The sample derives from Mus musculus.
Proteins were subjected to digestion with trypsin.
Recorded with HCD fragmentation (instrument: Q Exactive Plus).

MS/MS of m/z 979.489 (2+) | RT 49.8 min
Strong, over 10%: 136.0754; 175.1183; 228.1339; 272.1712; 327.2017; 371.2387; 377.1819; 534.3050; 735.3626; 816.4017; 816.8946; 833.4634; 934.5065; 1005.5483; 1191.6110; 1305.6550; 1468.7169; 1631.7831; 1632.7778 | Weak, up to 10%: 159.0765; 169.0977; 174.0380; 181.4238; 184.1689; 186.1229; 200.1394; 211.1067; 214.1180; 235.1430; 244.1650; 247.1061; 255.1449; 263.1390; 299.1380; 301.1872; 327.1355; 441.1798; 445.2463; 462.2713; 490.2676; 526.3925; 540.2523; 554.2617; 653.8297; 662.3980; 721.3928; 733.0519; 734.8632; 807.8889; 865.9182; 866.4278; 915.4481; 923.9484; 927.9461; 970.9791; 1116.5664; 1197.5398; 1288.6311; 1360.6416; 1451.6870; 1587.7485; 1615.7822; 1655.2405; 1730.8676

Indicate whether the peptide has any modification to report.
Yes. Present: carbamidomethylation on E7.

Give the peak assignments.
  136.0754 immonium Y
  159.0765 TG internal
  175.1183 y1
  186.1229 NV-28 internal
  200.1394 a2
  211.1067 b2-17
  214.1180 NV internal
  228.1339 b2
  235.1430 VY-28 internal
  255.1449 y2-17
  263.1390 VY internal
  272.1712 y2
  299.1380 YY-28 internal
  327.1355 YY internal
  327.2017 b3
  371.2387 y3
  377.1819 NVY internal
  441.1798 YYN internal
  462.2713 a4
  490.2676 b4
  534.3050 y4
  662.3980 y5
  734.8632 y12(2+)
  735.3626 y12(2+) isotope
  807.8889 y13-17(2+)
  816.4017 y13(2+)
  833.4634 y7
  865.9182 y14(2+)
  866.4278 y14(2+) isotope
  934.5065 y8
  970.9791 precursor-17(2+)
  1005.5483 y9
  1191.6110 y10
  1288.6311 y11-17
  1305.6550 y11
  1451.6870 y12-17
  1468.7169 y12
  1587.7485 b13
  1631.7831 y13
  1632.7778 y13 isotope
  1730.8676 y14

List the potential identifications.
1. INVYYNE[Carbamidomethyl]ATGNKYVPR (0.90)

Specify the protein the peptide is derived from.
Tubulin beta-2B chain (Tubb2b, Q9CWF2), residues 47 to 62.

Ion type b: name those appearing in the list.
b2, b3, b4 and b13.